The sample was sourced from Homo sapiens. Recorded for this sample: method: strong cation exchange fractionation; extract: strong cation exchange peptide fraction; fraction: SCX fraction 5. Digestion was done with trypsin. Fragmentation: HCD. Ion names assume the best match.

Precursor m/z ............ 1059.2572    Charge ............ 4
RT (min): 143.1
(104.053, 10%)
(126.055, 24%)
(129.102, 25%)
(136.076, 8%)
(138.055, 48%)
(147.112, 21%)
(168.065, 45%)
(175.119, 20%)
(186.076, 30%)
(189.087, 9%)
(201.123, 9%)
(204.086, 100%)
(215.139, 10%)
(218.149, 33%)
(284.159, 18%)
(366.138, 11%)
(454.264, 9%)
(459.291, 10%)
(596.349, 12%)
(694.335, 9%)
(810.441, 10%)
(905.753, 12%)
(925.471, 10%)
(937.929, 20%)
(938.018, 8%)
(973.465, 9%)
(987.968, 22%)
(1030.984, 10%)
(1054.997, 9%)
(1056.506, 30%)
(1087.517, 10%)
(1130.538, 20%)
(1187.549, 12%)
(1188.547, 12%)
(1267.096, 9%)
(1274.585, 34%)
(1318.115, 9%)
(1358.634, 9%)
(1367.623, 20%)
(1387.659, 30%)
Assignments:
m/z 147.112: y1
m/z 218.149: y2
m/z 459.291: y4
m/z 596.349: y5
m/z 810.441: y7
m/z 925.471: y8
m/z 1056.506: y9
m/z 1187.549: y10
m/z 1274.585: y11
m/z 1387.659: y12
m/z 694.335: y12^2
m/z 1030.984: y19^2
m/z 189.087: b2
m/z 937.929: b18^2
m/z 1087.517: b21^2
m/z 1367.623: b27^2
m/z 129.102: y1-H2O
m/z 201.123: y2-NH3
m/z 284.159: b3-H2O
m/z 1358.634: b27-H2O^2
m/z 1054.997: precursor-NH3^4
m/z 215.139: internal-TI
m/z 104.053: imm. M
m/z 1188.547: y10 13C
Proposed peptides: {"TSLGPNGLDKMMVDKDGDVTVTN(deam)DGATILSMMDVDHQIAK": 0.60, "TSLGPN(deam)GLDKMMVDKDGDVTVTNDGATILSMMDVDHQIAK": 0.20, "TSLGPNGLDKMMVDKDGDVTVTNDGATILSMMDVDHQIAK as its M+1 isotope": 0.10}
Source protein: T-complex protein 1 subunit epsilon (CCT5, P48643)
Location: 50-89
Precursor neutral mass: 4233.000 Da